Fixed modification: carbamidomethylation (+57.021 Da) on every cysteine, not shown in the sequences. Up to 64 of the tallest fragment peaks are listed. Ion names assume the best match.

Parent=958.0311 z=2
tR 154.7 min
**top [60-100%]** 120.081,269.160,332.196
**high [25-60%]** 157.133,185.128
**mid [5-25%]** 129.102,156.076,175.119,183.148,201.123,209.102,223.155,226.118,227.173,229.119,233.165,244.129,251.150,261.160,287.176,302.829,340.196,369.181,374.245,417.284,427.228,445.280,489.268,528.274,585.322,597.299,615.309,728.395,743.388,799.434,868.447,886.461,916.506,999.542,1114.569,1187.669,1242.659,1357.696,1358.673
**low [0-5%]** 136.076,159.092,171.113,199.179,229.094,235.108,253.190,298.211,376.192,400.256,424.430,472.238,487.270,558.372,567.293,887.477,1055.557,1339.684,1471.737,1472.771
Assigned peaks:
120.081 imm. F
157.133 a2
185.128 b2
199.179 internal-LL-CO
201.123 internal-LS
209.102 internal-AH
227.173 internal-LL
229.119 internal-LD
233.165 internal-LF-CO
244.129 internal-DK
251.150 y2-H2O
261.160 internal-LF
269.160 y2
332.196 b3
340.196 y3
374.245 internal-LFL
417.284 a4
427.228 y4
445.280 b4
472.238 internal-LDKD
489.268 internal-FLLD
528.274 y5
558.372 b5
585.322 b11-H2O 2+
597.299 y6-H2O
615.309 y6
728.395 y7
799.434 y8
868.447 y9-H2O
886.461 y9
916.506 b8
999.542 y10
1114.569 y11
1187.669 b11
1242.659 y12
1339.684 y13-H2O
1357.696 y13
Matches:
- ALFLLDKDLSALSTSAHI (confident, 99%)
PTMs: none; Explained intensity: 79%; Backbone bonds with an ion: 15 of 17; Source protein: Ferritin (ftnA, B4EVN1); Species: Proteus mirabilis; Order taken from the database: A1-L2, H17-I18

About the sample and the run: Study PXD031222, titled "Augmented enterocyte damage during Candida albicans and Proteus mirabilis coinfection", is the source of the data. The study covers Candida albicans and Proteus mirabilis HI4320. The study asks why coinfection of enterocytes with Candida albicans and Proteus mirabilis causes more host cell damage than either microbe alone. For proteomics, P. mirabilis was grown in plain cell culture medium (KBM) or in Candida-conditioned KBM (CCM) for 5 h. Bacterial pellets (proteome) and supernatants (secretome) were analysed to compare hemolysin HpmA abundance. Experimental condition: strain: HI4320; medium: KBM cell culture medium; treatment: none (unconditioned medium); time: 5 h. Protease: trypsin. For these measurements the instrument was Q Exactive HF.